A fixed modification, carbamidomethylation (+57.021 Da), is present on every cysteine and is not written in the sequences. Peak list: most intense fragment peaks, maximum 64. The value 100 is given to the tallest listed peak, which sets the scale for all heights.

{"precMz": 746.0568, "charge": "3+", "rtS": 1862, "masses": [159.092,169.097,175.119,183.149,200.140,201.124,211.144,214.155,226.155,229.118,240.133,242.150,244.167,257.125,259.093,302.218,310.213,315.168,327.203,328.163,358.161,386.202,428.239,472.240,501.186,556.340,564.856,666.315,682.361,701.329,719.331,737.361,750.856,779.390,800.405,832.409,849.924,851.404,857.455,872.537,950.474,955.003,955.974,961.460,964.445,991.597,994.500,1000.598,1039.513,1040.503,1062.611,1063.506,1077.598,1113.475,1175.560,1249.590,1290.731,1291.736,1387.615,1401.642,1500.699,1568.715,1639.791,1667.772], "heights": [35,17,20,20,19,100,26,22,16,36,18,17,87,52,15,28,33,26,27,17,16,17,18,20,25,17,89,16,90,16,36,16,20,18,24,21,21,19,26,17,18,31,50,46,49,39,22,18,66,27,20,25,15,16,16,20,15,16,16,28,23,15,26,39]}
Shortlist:
1) DLEEVKQKVQPYLDEFQK [90%]
Modified residues: none
Elemental formula: C101H158N24O33
Calculated monoisotopic mass: 2235.1423 Da
Error: +2.8 ppm
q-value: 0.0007
Residues the ladder does not order: D1-L2, E4-Q10, P11-Y12, D14-K18
Peaks accounted for:
201.124 → a2
229.118 → b2
358.161 → b3
666.315 → y5
779.390 → y6
1039.513 → y8
1249.590 → y10-NH3

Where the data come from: This sample is of Ursus arctos arctos origin. Experimental condition: material: blood plasma (EDTA); extract: 50K MWCO filter permeate. Proteolysis: trypsin. Mass spectrometer Q Exactive HF, fragmentation HCD.